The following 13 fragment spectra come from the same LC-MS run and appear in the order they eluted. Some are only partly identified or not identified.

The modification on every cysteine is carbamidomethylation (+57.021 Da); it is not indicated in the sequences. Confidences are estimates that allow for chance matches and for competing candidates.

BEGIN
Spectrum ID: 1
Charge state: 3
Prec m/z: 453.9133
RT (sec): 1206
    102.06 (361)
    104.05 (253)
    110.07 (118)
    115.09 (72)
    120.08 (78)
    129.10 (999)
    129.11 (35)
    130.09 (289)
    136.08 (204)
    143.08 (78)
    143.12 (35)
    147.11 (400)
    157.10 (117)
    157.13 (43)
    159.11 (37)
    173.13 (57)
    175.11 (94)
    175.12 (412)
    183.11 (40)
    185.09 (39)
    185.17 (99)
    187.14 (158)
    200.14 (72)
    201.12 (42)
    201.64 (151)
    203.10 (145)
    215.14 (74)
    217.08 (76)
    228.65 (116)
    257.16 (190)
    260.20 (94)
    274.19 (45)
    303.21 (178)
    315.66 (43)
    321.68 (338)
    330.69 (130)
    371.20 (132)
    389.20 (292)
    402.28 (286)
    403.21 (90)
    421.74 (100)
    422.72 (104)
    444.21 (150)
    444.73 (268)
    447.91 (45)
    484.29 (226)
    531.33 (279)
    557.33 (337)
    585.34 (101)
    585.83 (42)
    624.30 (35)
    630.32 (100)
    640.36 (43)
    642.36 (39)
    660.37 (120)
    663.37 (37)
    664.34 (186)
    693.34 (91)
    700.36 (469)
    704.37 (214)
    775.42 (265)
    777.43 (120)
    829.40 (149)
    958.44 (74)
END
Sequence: unknown

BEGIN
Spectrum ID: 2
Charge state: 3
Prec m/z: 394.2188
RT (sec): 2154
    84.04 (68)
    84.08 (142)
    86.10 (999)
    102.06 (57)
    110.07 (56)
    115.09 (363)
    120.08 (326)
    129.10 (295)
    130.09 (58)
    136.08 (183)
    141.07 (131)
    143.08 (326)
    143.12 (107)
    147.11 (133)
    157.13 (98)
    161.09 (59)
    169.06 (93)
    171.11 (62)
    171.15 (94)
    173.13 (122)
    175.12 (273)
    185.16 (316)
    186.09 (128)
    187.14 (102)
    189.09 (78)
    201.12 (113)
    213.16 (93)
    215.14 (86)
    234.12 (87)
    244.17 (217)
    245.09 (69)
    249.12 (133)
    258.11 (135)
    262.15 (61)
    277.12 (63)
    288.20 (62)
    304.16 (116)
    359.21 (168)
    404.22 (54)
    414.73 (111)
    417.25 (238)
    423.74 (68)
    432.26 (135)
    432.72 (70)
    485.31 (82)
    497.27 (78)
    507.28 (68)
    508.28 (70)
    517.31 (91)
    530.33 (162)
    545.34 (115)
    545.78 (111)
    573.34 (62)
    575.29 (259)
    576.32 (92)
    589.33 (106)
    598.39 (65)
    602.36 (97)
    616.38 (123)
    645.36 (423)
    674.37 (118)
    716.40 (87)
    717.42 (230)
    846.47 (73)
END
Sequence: AYVETLAREK isolated at M+1
Match probability: 0.85
Runners-up: none
Fragment ions:
mz,ion
147.11,y1
432.26,y3
616.38,y5
717.42,y6
359.21,y6++
846.47,y7
423.74,y7++
129.10,y1-H2O
130.09,y1-NH3
414.73,y7-H2O++
84.04,immonium E-H2O
84.08,immonium K-NH3
86.10,immonium L/I
102.06,immonium E
136.08,immonium Y

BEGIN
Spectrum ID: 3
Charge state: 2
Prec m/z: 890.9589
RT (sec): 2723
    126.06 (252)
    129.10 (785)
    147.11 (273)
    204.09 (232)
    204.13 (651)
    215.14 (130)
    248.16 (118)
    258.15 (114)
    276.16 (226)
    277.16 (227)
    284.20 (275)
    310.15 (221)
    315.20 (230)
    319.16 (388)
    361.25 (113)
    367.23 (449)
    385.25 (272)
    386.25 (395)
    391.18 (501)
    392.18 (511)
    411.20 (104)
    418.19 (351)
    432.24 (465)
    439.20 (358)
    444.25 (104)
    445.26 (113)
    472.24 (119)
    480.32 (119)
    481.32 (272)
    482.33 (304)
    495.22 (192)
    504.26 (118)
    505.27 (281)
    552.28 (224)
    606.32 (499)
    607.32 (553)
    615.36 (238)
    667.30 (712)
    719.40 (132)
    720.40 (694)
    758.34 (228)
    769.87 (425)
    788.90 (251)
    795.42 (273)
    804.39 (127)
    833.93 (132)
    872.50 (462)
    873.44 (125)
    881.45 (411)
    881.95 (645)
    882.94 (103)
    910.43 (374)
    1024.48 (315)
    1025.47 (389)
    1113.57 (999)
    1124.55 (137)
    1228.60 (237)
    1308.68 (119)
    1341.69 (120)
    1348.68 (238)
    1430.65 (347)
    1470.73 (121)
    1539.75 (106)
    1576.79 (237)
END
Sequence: WGQRKNKPTMNYEK isolated at M+1
Match probability: 0.45
Runners-up: KLCVTAGIKDIDM[Oxidation]DGK isolated at M+1 (confidence 0.10)
Fragment ions (top candidate):
mz,ion
147.11,y1
276.16,y2
1124.55,y9
1341.69,b11
129.10,y1-H2O
258.15,y2-H2O
1576.79,y13-NH3
788.90,y13-NH3++
881.45,parent-H2O++
881.95,parent-NH3++

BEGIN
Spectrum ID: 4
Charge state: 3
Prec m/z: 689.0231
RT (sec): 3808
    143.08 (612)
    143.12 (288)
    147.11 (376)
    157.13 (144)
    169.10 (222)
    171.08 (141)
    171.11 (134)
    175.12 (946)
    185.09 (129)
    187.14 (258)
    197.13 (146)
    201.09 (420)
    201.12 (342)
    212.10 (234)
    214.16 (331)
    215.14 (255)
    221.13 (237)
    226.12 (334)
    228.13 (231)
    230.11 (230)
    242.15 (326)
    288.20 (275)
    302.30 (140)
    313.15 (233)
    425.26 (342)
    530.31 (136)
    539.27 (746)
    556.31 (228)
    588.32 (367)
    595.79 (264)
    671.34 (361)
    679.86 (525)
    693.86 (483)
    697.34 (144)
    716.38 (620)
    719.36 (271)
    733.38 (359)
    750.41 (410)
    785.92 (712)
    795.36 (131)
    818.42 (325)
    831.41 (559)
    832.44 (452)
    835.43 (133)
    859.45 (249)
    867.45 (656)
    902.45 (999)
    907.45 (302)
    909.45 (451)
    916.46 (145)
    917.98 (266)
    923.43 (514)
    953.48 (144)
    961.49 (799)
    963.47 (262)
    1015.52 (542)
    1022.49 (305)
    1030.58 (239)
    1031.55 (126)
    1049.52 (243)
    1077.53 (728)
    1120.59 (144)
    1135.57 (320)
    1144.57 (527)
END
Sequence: AASTYALNKEIADQYHIR isolated at M+1
Match probability: 0.99
Runners-up: none
Fragment ions:
mz,ion
175.12,y1
288.20,y2
425.26,y3
588.32,y4
716.38,y5
831.41,y6
902.45,y7
1015.52,y8
1144.57,y9
693.86,y11++
750.41,y12++
785.92,y13++
867.45,y14++
917.98,y15++
961.49,y16++
143.08,b2
230.11,b3
1049.52,b10
909.45,y15-NH3++
212.10,b3-H2O
313.15,b4-H2O
228.13,int. LN

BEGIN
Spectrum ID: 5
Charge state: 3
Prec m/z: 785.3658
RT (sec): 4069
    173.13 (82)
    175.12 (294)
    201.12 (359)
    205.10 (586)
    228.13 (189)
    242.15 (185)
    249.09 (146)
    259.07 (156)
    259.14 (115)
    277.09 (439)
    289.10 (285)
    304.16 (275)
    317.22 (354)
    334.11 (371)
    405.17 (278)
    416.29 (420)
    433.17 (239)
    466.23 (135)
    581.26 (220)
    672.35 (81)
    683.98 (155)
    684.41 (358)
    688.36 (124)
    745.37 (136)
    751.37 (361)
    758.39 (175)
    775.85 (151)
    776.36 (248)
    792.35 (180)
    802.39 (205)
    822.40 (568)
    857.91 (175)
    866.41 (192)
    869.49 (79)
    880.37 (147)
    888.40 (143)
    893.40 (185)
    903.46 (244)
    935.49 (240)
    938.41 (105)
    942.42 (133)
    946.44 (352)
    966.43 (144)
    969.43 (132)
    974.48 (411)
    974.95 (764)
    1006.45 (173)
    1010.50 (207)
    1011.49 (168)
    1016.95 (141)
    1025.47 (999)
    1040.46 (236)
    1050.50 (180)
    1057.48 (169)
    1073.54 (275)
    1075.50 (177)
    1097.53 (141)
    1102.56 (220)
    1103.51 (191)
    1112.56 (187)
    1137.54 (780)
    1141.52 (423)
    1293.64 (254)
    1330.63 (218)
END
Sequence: FGVTGCQNNCLKAEENDVGIK isolated at M+1
Match probability: 0.99
Runners-up: none
Fragment ions:
mz,ion
317.22,y3
416.29,y4
974.48,y9
1102.56,y10
688.36,y12++
745.37,y13++
802.39,y14++
866.41,y15++
946.44,y16++
974.95,y17++
1025.47,y18++
683.98,y18+++
1103.51,y20++
205.10,b2
304.16,b3
857.91,y15-NH3++
966.43,y17-NH3++
1016.95,y18-NH3++

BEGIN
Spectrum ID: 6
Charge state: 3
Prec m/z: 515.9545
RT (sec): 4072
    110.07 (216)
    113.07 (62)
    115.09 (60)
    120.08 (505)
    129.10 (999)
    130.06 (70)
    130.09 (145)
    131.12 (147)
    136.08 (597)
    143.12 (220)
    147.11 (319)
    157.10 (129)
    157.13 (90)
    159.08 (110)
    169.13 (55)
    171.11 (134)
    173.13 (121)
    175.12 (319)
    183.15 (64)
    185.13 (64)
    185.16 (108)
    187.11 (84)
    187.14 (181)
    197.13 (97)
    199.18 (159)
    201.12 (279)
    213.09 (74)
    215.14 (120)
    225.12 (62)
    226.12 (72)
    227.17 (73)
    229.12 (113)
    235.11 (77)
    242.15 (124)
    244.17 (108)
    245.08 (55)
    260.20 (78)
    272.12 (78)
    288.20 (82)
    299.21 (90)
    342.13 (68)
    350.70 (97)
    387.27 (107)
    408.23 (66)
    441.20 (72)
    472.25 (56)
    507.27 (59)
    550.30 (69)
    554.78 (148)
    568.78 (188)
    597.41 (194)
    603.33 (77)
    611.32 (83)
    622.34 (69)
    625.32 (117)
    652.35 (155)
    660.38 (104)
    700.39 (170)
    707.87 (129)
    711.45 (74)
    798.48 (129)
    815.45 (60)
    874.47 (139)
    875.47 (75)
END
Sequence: LQDFDKSNPIVLR isolated at M+1
Match probability: 0.99
Runners-up: none
Fragment ions:
mz,ion
175.12,y1
288.20,y2
387.27,y3
597.41,y5
299.21,y5++
711.45,y6
798.48,y7
652.35,y11++
242.15,b2
707.87,y12-NH3++
225.12,b2-NH3
120.08,immonium F

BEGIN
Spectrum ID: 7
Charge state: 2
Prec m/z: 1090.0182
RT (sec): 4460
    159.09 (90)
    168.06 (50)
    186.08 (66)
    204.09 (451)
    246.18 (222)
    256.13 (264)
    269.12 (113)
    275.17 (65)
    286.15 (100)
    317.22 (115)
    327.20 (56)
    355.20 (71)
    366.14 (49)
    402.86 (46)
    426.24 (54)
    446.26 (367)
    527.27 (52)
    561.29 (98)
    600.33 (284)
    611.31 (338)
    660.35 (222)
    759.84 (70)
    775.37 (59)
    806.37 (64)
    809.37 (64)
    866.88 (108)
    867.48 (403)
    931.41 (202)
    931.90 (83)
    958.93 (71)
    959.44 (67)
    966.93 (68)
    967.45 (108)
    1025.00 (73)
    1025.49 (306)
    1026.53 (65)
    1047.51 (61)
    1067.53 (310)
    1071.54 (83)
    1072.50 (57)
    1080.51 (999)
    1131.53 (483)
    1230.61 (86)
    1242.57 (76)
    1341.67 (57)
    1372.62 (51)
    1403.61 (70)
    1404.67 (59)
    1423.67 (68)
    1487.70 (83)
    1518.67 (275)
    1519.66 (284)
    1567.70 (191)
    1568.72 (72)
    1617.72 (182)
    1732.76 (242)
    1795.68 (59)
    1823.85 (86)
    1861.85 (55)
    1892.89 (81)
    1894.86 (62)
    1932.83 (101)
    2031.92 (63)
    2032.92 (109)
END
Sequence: ERPIDENLGSYEDVDEAVK isolated at M+1
Match probability: 0.99
Runners-up: none
Fragment ions:
mz,ion
246.18,y2
317.22,y3
446.26,y4
561.29,y5
660.35,y6
775.37,y7
1567.70,y14
1892.89,y17
1025.00,y18++
286.15,b2
611.31,b5
1518.67,b13
759.84,b13++
1617.72,b14
809.37,b14++
1732.76,b15
866.88,b15++
1861.85,b16
931.41,b16++
1932.83,b17
966.93,b17++
2031.92,b18
269.12,b2-NH3
1080.51,parent-H2O++
1519.66,b13 M+1
2032.92,b18 M+1

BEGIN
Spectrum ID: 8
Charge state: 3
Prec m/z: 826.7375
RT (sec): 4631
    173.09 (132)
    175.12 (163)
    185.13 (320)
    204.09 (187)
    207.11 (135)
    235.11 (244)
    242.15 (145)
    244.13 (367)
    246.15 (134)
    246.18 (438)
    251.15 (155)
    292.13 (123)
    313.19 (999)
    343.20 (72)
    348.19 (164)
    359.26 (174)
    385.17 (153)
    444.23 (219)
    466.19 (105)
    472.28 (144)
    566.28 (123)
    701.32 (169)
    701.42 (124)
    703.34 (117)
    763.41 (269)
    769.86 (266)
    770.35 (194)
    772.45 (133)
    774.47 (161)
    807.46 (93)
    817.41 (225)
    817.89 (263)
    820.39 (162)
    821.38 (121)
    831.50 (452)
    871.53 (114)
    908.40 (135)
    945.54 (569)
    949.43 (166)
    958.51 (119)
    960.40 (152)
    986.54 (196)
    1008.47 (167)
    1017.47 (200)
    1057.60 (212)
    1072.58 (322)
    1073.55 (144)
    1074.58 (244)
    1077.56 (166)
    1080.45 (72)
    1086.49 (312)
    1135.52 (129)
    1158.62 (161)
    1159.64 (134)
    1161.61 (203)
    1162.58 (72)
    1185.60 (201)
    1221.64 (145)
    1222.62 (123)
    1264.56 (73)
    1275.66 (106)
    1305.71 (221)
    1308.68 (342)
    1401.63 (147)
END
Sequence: IAQMPTADGSETNSENGGSSLAIVK isolated at M+1
Match probability: 0.90
Runners-up: none
Fragment ions:
mz,ion
246.18,y2
359.26,y3
774.47,y8
831.50,y9
945.54,y10
1074.58,y11
1161.61,y12
1275.66,y13
1017.47,y21++
185.13,b2
313.19,b3
444.23,b4
1008.47,y21-H2O++
820.39,parent-H2O+++
385.17,int. PTAD

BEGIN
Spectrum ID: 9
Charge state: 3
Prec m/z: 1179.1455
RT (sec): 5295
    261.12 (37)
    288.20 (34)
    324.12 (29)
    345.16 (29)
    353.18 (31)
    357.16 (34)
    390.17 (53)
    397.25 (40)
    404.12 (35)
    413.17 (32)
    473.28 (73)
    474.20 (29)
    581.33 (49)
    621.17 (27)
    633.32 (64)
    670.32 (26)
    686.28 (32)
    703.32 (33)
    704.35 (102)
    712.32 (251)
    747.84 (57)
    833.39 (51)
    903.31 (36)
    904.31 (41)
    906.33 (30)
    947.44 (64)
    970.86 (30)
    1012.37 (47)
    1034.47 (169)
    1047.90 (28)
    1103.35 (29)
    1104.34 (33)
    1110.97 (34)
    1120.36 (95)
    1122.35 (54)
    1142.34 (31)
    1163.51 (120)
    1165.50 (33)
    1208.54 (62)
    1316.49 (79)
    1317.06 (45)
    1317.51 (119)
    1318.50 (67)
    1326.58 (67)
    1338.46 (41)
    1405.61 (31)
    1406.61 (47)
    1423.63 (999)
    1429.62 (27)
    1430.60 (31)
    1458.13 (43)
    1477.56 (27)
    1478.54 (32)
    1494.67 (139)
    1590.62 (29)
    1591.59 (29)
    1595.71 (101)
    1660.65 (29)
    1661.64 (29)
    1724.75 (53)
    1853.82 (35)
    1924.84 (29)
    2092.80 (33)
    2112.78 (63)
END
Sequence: GCGEGCGPQGCPVCLAEETAPYESNEACGQLR with a sodium ion in place of a proton (+21.982 Da); the site is not settled
Match probability: 0.90
Runners-up: none
Fragment ions:
mz,ion
288.20,y2
473.28,y4
633.32,y5
704.35,y6
833.39,y7
947.44,y8
1034.47,y9
1163.51,y10
1326.58,y11
1423.63,y12
712.32,y12++
1494.67,y13
747.84,y13++
1595.71,y14
1724.75,y15
1208.54,y21++
1317.06,y23++
1429.62,y25++
1458.13,y26++
404.12,b4
621.17,b6
903.31,b9
1120.36,b11
1316.49,b13
1660.65,b16
2112.78,b20
1405.61,y12-H2O
1406.61,y12-NH3
703.32,y12-H2O++
1103.35,b11-NH3
261.12,int. PY
345.16,int. CLA
390.17,int. PYE
904.31,b9 M+1

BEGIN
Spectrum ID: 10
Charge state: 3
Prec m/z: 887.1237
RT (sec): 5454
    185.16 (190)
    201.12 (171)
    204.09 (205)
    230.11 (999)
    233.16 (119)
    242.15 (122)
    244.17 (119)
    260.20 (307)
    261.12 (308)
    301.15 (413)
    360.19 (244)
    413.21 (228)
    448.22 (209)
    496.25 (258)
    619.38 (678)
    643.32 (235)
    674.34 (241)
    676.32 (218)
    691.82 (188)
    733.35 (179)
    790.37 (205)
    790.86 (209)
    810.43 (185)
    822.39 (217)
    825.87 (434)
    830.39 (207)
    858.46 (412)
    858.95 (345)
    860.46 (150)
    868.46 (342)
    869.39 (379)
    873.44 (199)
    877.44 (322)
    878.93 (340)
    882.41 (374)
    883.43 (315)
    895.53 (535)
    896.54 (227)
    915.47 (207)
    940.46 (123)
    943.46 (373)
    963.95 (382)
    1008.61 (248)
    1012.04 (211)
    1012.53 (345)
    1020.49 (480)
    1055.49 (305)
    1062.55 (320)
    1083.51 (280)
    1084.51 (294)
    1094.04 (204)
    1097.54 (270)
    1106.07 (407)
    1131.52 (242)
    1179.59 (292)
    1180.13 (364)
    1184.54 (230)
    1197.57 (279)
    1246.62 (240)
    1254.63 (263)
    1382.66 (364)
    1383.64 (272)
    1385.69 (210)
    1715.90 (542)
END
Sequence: TGAAFSTGHIPHGCANAIYLPYVIK isolated at M+1
Match probability: 0.99
Runners-up: none
Fragment ions:
mz,ion
260.20,y2
619.38,y5
895.53,y7
1008.61,y8
1715.90,y15
858.46,y15++
1012.04,y18++
1062.55,y19++
1106.07,y20++
1179.59,y21++
230.11,b3
301.15,b4
448.22,b5
830.39,b9
943.46,b10
733.35,b15++
790.37,b16++
825.87,b17++
882.41,b18++
963.95,b19++
1020.49,b20++
1097.54,y20-NH3++
261.12,int. PY
360.19,int. PYV

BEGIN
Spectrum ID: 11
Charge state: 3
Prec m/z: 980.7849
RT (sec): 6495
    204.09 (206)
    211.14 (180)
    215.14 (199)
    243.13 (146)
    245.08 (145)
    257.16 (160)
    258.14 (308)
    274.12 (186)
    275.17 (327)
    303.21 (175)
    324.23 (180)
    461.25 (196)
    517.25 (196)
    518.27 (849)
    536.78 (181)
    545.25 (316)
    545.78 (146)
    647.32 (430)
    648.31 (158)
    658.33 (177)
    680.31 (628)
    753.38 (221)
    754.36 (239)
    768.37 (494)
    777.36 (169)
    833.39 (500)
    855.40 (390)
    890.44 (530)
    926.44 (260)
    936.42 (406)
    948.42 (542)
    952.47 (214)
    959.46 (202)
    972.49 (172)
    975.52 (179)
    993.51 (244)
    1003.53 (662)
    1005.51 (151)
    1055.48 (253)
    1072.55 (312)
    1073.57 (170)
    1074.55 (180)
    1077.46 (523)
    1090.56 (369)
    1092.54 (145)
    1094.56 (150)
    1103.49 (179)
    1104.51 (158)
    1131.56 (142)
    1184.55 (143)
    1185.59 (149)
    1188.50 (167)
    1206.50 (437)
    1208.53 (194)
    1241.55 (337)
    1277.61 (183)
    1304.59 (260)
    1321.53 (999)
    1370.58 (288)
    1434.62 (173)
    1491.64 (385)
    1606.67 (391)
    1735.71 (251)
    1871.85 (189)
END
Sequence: LCDKYPIISIEDGLDEEDWEGWQK isolated at M+2
Match probability: 0.99
Runners-up: none
Fragment ions:
mz,ion
275.17,y2
461.25,y3
518.27,y4
647.32,y5
833.39,y6
948.42,y7
1077.46,y8
1206.50,y9
1321.53,y10
1434.62,y11
1491.64,y12
1606.67,y13
1735.71,y14
274.12,b2
517.25,b4
680.31,b5
777.36,b6
890.44,b7
1003.53,b8
1090.56,b9
545.78,b9++
257.16,y2-H2O
258.14,y2-NH3
1188.50,y9-H2O
1072.55,b9-H2O
536.78,b9-H2O++
658.33,b11-NH3++
211.14,int. PI
215.14,int. IE-CO
243.13,int. IE
245.08,int. ED
324.23,int. PII

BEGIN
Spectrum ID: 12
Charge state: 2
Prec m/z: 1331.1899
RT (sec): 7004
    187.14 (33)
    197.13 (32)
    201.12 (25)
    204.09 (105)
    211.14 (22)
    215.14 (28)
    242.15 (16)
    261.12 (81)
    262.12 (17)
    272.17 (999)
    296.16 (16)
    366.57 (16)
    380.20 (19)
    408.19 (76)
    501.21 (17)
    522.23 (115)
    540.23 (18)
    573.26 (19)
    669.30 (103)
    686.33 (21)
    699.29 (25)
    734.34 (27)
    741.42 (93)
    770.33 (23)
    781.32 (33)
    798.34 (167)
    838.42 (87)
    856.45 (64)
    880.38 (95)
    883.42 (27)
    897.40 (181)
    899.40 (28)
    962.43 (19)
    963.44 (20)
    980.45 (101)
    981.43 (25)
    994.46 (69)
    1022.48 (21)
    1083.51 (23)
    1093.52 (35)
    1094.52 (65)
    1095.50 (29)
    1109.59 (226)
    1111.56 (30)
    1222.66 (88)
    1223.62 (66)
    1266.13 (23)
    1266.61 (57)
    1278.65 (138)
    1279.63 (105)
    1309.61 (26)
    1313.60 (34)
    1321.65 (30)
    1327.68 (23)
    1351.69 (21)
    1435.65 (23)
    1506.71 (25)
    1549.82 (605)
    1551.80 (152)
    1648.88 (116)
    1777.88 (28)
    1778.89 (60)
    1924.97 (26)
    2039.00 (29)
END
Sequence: TIPYFNFEVPTELPGVDAGILDPR isolated at M+1
Match probability: 0.90
Runners-up: none
Fragment ions:
mz,ion
272.17,y2
741.42,y7
856.45,y8
1109.59,y11
1222.66,y12
1549.82,y15
1648.88,y16
1924.97,y18
1223.62,y22++
215.14,b2
883.42,b7
1111.56,b9
1551.80,b13
197.13,b2-H2O
994.46,b8-H2O
1093.52,b9-H2O
1094.52,b9-NH3
187.14,a2
211.14,int. IP
242.15,int. AGI
261.12,int. PY
262.12,int. FN
408.19,int. PYF
522.23,int. PYFN
669.30,int. PYFNF
798.34,int. PYFNFE

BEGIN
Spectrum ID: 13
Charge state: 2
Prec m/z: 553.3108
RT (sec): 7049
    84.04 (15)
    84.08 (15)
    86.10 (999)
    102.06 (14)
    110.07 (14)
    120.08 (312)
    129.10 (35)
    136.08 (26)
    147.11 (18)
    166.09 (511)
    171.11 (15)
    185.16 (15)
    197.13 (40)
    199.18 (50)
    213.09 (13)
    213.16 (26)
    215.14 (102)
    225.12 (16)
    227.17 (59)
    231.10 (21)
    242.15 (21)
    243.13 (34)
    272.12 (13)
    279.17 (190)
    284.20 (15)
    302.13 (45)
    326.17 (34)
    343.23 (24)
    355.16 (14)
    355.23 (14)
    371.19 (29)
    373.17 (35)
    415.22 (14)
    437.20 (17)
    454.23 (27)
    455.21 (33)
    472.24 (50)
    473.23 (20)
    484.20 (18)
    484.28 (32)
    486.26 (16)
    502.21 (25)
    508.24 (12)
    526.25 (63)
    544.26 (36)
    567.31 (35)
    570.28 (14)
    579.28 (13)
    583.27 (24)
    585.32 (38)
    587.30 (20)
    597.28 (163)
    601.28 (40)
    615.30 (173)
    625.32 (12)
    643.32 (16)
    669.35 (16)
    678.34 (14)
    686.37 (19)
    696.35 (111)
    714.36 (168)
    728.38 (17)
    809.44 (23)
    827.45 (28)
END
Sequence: EITEAAVLLF
Match probability: 0.99
Runners-up: none
Fragment ions:
mz,ion
166.09,y1
279.17,y2
243.13,b2
473.23,b4
544.26,b5
615.30,b6
714.36,b7
827.45,b8
225.12,b2-H2O
326.17,b3-H2O
455.21,b4-H2O
526.25,b5-H2O
597.28,b6-H2O
696.35,b7-H2O
809.44,b8-H2O
102.06,a1
215.14,a2
587.30,a6
686.37,a7
171.11,int. AV
185.16,int. VL-CO
199.18,int. LL-CO
213.09,int. TE-H2O
213.16,int. VL
227.17,int. LL
231.10,int. TE
242.15,int. AAV
272.12,int. EAA
284.20,int. AVL
302.13,int. TEA
355.23,int. AAVL
371.19,int. EAAV
373.17,int. TEAA
415.22,int. ITEA
84.04,immonium E-H2O
86.10,immonium L/I
120.08,immonium F

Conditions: Proteins were subjected to digestion with trypsin.